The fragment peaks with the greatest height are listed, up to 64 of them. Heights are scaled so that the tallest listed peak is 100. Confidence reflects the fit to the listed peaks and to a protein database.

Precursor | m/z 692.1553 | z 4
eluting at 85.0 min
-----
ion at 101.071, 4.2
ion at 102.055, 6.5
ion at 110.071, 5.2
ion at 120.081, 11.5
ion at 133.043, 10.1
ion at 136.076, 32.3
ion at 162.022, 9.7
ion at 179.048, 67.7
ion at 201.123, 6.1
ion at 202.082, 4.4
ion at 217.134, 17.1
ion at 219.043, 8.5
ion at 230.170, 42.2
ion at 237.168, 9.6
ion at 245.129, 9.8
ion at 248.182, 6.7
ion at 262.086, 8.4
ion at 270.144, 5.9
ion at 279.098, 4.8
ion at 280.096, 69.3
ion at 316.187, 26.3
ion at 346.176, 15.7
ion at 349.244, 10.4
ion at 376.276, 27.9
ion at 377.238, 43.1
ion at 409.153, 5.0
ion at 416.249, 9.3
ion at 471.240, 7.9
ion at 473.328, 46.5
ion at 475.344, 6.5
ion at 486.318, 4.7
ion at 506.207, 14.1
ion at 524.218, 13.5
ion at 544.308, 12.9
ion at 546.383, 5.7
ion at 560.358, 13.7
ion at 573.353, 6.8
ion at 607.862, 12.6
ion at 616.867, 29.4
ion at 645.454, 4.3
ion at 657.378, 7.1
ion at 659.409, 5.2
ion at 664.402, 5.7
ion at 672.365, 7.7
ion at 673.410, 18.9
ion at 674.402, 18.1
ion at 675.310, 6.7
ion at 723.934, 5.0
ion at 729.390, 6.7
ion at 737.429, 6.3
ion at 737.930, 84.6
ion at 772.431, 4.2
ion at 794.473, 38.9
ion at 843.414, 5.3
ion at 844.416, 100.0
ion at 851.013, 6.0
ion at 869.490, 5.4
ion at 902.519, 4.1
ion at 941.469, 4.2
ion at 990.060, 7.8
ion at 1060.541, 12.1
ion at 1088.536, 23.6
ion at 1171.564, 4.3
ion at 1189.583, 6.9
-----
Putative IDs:
- (tmt)-SK(tmt)PTVSSSIELIYDLNSPK(tmt) [very high, 99%]
Chemical formula: C116[13C]12H212N25[15N]3O38
Calculated mass: 2764.5831 Da
Error: +3.2 ppm
Share of listed intensity explained: 40%
Cleavages seen: 13 of 18
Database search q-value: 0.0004
Protein match: Apolipoprotein B (APOB, A0A8I3S4D1)
Organism: Canis lupus
Observed mass: 2764.592 Da
Order not shown by the fragments: S1-V5
Identified fragments:
102.055 → E immonium
136.076 → Y immonium
230.170 → intact tag
237.168 → y2^2
376.276 → y1
473.328 → y2
486.318 → b5^2
560.358 → y3
573.353 → b7^2
607.862 → b8-18^2
616.867 → b8^2
657.378 → y4-17
664.402 → b9-18^2
673.410 → b9^2
674.402 → y4
737.930 → b10^2
794.473 → b11^2
851.013 → b12^2
902.519 → y6
990.060 → b14^2

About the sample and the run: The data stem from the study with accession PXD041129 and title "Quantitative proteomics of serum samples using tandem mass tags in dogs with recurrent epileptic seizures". Sample organism: Canis lupus. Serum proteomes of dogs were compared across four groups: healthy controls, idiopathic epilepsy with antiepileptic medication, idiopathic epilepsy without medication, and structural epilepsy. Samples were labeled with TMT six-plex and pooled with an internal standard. Sample details: material: serum. Enzymatic digestion was performed using trypsin. Data acquired on Q Exactive.